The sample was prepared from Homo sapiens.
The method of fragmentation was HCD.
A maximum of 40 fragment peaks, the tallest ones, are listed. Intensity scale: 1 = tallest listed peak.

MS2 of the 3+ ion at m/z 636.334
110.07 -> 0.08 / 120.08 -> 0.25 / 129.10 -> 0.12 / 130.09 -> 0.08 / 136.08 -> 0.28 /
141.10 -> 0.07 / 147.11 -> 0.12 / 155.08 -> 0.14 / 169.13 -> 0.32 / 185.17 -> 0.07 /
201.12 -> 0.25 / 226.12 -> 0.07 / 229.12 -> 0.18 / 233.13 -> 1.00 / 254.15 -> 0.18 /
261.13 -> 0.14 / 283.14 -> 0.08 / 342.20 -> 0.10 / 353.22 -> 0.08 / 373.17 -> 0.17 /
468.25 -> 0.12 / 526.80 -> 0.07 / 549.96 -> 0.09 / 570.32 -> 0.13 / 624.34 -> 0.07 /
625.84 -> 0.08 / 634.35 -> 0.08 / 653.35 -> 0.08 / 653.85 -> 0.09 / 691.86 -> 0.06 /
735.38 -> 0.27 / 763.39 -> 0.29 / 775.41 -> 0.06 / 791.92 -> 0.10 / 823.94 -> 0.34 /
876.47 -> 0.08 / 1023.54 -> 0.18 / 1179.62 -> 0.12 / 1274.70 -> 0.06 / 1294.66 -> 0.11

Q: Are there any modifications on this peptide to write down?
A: Yes. Modification list: oxidation on M1.

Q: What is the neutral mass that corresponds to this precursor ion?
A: Subtract 1.00728 from the m/z and multiply the result by 3: 1905.980 Da.

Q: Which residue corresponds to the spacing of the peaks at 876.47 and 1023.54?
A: The step is 147.07; phenylalanine (F) has residue mass 147.07 and matches it.

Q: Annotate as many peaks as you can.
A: 110.07 -> H immonium; 120.08 -> F immonium; 155.08 -> internal-PG; 226.12 -> internal-PQ; 233.13 -> a2; 254.15 -> internal-PGV; 261.13 -> b2; 353.22 -> internal-PGVV; 373.17 -> y3; 468.25 -> internal-PGVVD; 763.39 -> y6; 775.41 -> y14++; 823.94 -> y15++; 876.47 -> y7; 1023.54 -> y8; 1179.62 -> y10; 1294.66 -> y11

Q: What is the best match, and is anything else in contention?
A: M[+15.9949]IPGVVDGVFLPRHPQE
Estimated confidence: 99%

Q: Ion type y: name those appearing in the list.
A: y3, y6, y7, y8, y10, y11, y14 and y15.

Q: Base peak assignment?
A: The ion at m/z 233.13 is a2, corresponding to the first 2 residues (MI), charge 1+, minus CO.

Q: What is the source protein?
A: Cocaine esterase (CES2, O00748), residues 309 to 325.

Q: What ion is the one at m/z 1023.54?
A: m/z 1023.54 is due to y8, that is, the last 8 residues (FLPRHPQE), charge 1+.